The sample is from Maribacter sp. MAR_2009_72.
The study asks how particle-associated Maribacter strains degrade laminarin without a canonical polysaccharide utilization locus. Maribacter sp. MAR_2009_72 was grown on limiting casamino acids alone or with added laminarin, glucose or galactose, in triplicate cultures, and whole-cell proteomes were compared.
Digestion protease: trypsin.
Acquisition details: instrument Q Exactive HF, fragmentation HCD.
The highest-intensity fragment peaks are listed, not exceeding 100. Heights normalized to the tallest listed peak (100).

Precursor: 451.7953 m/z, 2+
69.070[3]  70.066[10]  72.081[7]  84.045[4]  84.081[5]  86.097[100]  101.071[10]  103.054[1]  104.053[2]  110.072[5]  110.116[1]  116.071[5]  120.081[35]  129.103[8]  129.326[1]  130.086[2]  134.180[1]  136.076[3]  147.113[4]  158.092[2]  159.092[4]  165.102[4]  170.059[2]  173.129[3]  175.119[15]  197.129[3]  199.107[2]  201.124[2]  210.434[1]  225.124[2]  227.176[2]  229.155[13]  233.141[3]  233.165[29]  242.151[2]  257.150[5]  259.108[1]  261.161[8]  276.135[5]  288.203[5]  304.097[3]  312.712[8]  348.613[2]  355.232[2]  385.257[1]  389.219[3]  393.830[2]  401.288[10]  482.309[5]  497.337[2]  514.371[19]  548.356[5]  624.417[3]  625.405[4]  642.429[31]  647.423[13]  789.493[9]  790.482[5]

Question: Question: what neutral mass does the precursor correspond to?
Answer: The expression (m/z − 1.00728) × 2 evaluates to 901.576 Da.

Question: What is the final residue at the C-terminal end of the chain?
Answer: R (arginine).

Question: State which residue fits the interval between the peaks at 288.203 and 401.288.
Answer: A difference of 113.085 is observed; it matches leucine or isoleucine (L/I), residue mass 113.084.

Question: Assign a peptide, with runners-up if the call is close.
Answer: IFQLLLR
Certainty: near certain, 99%

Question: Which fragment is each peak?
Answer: 175.119 y(1), 288.203 y(2), 401.288 y(3), 514.371 y(4), 642.429 y(5), 789.493 y(6), 261.161 b(2), 389.219 b(3), 158.092 y(1)-NH3, 625.405 y(5)-NH3, 233.165 a(2), 227.176 internal-LL, 242.151 internal-QL, 276.135 internal-FQ, 355.232 internal-QLL, 84.045 immonium Q-NH3, 86.097 immonium L/I, 101.071 immonium Q, 120.081 immonium F